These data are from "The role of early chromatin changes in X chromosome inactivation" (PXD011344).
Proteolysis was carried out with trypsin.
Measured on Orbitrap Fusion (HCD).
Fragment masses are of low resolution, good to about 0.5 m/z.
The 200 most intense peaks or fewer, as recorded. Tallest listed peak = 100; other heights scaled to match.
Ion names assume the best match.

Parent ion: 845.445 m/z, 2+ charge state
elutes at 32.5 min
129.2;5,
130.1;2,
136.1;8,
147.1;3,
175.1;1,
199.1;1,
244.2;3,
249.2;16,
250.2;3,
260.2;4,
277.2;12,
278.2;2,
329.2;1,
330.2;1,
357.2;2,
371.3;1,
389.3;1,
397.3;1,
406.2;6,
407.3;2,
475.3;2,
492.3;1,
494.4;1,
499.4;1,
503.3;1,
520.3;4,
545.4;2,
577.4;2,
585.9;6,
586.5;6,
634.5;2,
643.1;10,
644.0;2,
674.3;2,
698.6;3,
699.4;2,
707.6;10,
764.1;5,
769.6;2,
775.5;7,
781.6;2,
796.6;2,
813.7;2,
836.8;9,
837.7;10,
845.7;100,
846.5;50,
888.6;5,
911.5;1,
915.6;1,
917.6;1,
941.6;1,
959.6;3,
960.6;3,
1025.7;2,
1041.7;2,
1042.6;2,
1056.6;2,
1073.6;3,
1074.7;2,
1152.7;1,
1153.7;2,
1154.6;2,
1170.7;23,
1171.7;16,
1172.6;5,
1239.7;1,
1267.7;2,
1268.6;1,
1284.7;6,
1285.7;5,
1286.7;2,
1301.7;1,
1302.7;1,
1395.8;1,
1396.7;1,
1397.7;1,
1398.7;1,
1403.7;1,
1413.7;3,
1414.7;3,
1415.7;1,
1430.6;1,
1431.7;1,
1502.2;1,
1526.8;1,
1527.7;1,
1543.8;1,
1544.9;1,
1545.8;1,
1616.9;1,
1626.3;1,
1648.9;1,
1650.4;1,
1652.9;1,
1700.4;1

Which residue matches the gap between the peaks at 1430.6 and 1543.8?
Difference 113.2, in line with leucine or isoleucine (L/I) (residue mass 113.1).

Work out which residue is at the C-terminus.
Lysine, K.

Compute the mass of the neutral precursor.
Subtract 1.00728 from the m/z and multiply the result by 2: 1688.875 Da.

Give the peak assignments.
147.1 (y1); 260.2 (y2); 389.3 (y3); 545.4 (y4); 674.3 (y5); 775.5 (y6); 888.6 (y7); 959.6 (y8); 1073.6 (y9); 1170.7 (y10); 585.9 (y10++); 643.1 (y11++); 1413.7 (y12); 707.6 (y12++); 764.1 (y13++); 277.2 (b2); 406.2 (b3); 520.3 (b4); 915.6 (b8); 1301.7 (b11); 1430.6 (b12); 1543.8 (b13); 129.2 (y1-H2O); 371.3 (y3-H2O); 941.6 (y8-H2O); 1056.6 (y9-NH3); 1152.7 (y10-H2O); 1153.7 (y10-NH3); 1267.7 (y11-NH3); 1395.8 (y12-H2O); 1396.7 (y12-NH3); 698.6 (y12-H2O++); 503.3 (b4-NH3); 249.2 (a2); 492.3 (a4); 836.8 (precursor-H2O++); 407.3 (b3 M+1); 1074.7 (y9 M+1); 1154.6 (y10-NH3 M+1); 1171.7 (y10 M+1); 1268.6 (y11-NH3 M+1); 1302.7 (b11 M+1); 1397.7 (y12-NH3 M+1); 1414.7 (y12 M+1); 1431.7 (b12 M+1)

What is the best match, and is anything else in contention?
YLENPNALTERELK
Confidence: confident

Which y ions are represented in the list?
y1, y2, y3, y4, y5, y6, y7, y8, y9, y10, y11, y12 and y13.